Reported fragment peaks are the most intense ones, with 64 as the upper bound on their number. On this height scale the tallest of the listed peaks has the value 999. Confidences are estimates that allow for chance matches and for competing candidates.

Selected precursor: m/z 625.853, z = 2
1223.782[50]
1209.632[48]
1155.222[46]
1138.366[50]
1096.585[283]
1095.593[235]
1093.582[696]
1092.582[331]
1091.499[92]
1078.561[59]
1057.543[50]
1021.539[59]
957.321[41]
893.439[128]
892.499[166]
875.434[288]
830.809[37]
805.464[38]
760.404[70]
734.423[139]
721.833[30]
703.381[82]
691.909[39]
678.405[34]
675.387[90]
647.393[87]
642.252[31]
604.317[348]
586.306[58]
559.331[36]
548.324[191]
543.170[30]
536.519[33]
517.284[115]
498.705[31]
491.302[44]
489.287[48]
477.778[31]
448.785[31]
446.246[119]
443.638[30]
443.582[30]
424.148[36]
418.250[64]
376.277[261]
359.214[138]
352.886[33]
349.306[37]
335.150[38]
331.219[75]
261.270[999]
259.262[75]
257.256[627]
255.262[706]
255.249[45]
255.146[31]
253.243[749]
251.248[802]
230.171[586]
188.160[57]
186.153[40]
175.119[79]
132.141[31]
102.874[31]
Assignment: (tmt)-ESASVGDK(tmt)
ID confidence: 99%
Calculated mass: 1249.6920 Da | Bonds covered: 7 of 7 | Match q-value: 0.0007 | Organism: Mytilus galloprovincialis
Interpreted peaks:
- 376.28: y1 +K(tmt)
- 491.30: y2 +D
- 548.32: y3 +G
- 647.39: y4 +V
- 734.42: y5 +S
- 805.46: y6 +A
- 892.50: y7 +S
- 359.21: b1 +(tmt)-E
- 446.25: b2 +S
- 517.28: b3 +A
- 604.32: b4 +S
- 703.38: b5 +V
- 760.40: b6 +G
- 875.43: b7 +D
- 586.31: b4-H2O
- 331.22: a1
- 418.25: a2
- 489.29: a3
- 675.39: a5
- 230.17: whole tag

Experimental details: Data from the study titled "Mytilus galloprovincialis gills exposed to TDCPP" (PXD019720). The material is from Mytilus galloprovincialis. Mediterranean mussels were exposed for 7 and 28 days to seawater (control), an acetone solvent control, or 10 µg/L of the flame retardant TDCPP, and their gill proteomes were compared. Gill protein pools from the six treatments were labelled with TMT 6-plex, with one pool per treatment in each of three multiplexed experiments. Each experiment was split into eight high-pH reversed-phase fractions. The sample was digested using trypsin. MS used: LTQ Orbitrap Elite.